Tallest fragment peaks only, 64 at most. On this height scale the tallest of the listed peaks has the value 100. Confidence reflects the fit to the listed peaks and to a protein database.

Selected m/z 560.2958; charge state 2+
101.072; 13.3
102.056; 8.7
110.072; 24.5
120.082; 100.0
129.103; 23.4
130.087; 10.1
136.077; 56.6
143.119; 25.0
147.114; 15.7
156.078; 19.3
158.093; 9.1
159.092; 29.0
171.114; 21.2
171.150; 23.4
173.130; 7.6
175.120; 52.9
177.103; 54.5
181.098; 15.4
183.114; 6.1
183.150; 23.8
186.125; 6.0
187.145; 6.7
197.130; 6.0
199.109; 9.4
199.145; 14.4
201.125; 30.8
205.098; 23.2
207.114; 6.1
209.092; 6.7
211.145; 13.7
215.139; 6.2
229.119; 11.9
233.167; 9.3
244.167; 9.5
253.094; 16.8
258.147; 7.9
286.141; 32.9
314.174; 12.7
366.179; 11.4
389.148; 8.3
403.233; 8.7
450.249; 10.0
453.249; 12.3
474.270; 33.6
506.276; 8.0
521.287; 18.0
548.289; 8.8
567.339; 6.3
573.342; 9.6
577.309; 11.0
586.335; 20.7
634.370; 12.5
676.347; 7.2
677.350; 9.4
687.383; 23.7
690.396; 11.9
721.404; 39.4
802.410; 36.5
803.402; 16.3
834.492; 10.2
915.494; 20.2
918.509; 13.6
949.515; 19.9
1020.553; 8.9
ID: GFLDNVALDR
Match confidence: very high, 99%
Modified residues: none
Calculated mass: 1118.5720 Da
Mass error: +4.5 ppm
Explained intensity: 32%
Cleavages seen: 7 of 9
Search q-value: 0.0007
Protein's organism: Candida albicans
Observed mass: 1118.577 Da
Termini: one end was not made by the enzyme
Order taken from the database: G1-F2, L8-D9
Annotated peaks: 120.08 is imm F, 158.09 is y1-17, 175.12 is y1, 177.10 is a2, 205.10 is b2, 403.23 is y3, 474.27 is y4, 573.34 is y5, 687.38 is y6, 802.41 is y7, 915.49 is y8

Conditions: Sampled organism(s): Candida albicans. The sample: material: isolated mitochondria; extract: FASP trypsin digest. For digestion, trypsin was used. Measured on LTQ Orbitrap Elite (HCD).